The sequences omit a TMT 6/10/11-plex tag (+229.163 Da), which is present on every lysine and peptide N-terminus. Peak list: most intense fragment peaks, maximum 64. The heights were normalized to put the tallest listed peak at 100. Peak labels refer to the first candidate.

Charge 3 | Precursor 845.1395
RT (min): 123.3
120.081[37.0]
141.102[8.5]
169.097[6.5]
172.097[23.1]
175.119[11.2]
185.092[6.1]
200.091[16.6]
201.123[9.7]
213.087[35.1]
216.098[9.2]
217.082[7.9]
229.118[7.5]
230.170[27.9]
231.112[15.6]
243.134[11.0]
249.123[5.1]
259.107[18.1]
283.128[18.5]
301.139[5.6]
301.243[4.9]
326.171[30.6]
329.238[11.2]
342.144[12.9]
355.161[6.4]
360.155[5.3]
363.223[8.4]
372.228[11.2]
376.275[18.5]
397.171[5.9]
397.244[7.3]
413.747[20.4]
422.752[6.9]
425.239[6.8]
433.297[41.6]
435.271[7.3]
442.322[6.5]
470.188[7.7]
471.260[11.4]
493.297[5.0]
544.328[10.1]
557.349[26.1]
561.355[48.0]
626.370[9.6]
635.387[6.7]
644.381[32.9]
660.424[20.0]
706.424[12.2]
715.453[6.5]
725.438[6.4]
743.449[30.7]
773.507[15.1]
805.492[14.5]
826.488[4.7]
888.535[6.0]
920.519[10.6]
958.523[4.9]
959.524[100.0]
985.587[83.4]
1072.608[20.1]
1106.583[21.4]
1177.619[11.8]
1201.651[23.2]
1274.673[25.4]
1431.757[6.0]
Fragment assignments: imm. F at 120.08 | PD-28 internal at 185.09 | VT internal at 201.12 | PD internal at 213.09 | TD internal at 217.08 | ID internal at 229.12 | cleaved tag at 230.17 | FT-18 internal at 231.11 | LE internal at 243.13 | FT internal at 249.12 | a1 at 301.24 | PDL internal at 326.17 | b1 at 329.24 | y1 at 376.28 | VPDL internal at 425.24 | y2 at 433.30 | b2 at 442.32 | y7(2+) at 493.30 | y3-17 at 544.33 | b3 at 557.35 | y3 at 561.36 | b4-18 at 626.37 | b4 at 644.38 | y4 at 660.42 | a5 at 715.45 | b5-18 at 725.44 | b5 at 743.45 | y5 at 773.51 | b6-18 at 826.49 | y6 at 888.54 | b7 at 959.52 | y7 at 985.59 | b8 at 1072.61 | b9 at 1201.65 | b11-18 at 1431.76
First choice: VIDSVTDLEFTVPDLVQGK, 99%
PTMs: only the fixed ones
Theoretical neutral mass: 2532.4093 Da
Mass error: -5.0 ppm
Intensity explained: 69%
Backbone bonds with an ion: 15 of 18
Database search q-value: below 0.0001
Protein's organism: Equus caballus
Precursor neutral mass: 2532.397 Da

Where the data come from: Sample from Equus caballus. Sample details: strain: Thoroughbred; material: gluteus medius muscle; mixed groups: 5 RER-susceptible and 5 control horses in one TMT11 multiplex. The proteins underwent trypsin digestion. Data acquired on Q Exactive HF.